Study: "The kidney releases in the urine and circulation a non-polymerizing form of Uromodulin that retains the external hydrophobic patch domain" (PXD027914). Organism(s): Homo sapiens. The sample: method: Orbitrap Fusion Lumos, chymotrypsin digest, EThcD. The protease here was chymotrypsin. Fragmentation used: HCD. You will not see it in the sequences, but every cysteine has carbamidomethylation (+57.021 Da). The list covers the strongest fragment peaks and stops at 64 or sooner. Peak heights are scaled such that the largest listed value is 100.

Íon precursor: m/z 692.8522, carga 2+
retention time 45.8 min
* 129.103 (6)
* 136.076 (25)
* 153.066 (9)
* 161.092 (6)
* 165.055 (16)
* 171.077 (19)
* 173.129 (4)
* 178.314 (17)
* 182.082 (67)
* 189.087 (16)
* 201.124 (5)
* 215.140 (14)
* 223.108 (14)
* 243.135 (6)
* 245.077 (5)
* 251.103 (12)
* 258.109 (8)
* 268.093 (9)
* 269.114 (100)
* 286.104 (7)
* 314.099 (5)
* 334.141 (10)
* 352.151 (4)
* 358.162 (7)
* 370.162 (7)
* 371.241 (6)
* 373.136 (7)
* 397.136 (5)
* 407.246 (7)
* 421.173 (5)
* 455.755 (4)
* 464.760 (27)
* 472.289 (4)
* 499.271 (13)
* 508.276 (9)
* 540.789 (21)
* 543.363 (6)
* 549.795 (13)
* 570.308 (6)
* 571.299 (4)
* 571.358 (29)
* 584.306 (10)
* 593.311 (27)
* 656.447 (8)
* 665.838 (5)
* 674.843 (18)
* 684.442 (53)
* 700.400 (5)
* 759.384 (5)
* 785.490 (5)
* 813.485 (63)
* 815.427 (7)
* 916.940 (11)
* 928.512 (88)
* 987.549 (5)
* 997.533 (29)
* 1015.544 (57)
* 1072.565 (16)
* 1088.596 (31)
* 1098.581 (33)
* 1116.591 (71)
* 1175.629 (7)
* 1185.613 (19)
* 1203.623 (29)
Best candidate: LTRTVLEN[+0.9840]STSY
Certainty: 0.99
Mods: deamidation on N8
Calculated mass: 1383.6882 Da
Intensity explained: 81%
Backbone bonds with an ion: 10 of 11
From protein: Acid ceramidase (ASAH1, Q13510)
Protein positions: 252-263
Organism: Homo sapiens
Order not fixed by the main ion series: L1-T2
Labelled peaks:
* 129.103 (6) = ?
* 136.076 (25) = Imm-Y
* 153.066 (9) = ?
* 161.092 (6) = internal-ST-CO
* 165.055 (16) = ?
* 171.077 (19) = internal-ST-H2O
* 173.129 (4) = internal-TV-CO
* 178.314 (17) = ?
* 182.082 (67) = y1
* 189.087 (16) = internal-ST
* 201.124 (5) = internal-TV
* 215.140 (14) = b2
* 223.108 (14) = ?
* 243.135 (6) = internal-LE
* 245.077 (5) = internal-EN[+0.9840]
* 251.103 (12) = y2-H2O
* 258.109 (8) = ?
* 268.093 (9) = ?
* 269.114 (100) = y2
* 286.104 (7) = ?
* 314.099 (5) = ?
* 334.141 (10) = ?
* 352.151 (4) = y3-H2O
* 358.162 (7) = internal-LEN[+0.9840]
* 370.162 (7) = y3
* 371.241 (6) = b3
* 373.136 (7) = ?
* 397.136 (5) = ?
* 407.246 (7) = b7^2
* 421.173 (5) = ?
* 455.755 (4) = b8-H2O^2
* 464.760 (27) = b8^2
* 472.289 (4) = b4
* 499.271 (13) = b9-H2O^2
* 508.276 (9) = b9^2
* 540.789 (21) = ?
* 543.363 (6) = a5
* 549.795 (13) = b10-H2O^2
* 570.308 (6) = ?
* 571.299 (4) = ?
* 571.358 (29) = b5
* 584.306 (10) = ?
* 593.311 (27) = b11-H2O^2
* 656.447 (8) = a6
* 665.838 (5) = ?
* 674.843 (18) = ?
* 684.442 (53) = b6
* 700.400 (5) = ?
* 759.384 (5) = ?
* 785.490 (5) = a7
* 813.485 (63) = b7
* 815.427 (7) = ?
* 916.940 (11) = ?
* 928.512 (88) = b8
* 987.549 (5) = a9
* 997.533 (29) = b9-H2O
* 1015.544 (57) = b9
* 1072.565 (16) = ?
* 1088.596 (31) = a10
* 1098.581 (33) = b10-H2O
* 1116.591 (71) = b10
* 1175.629 (7) = a11
* 1185.613 (19) = b11-H2O
* 1203.623 (29) = b11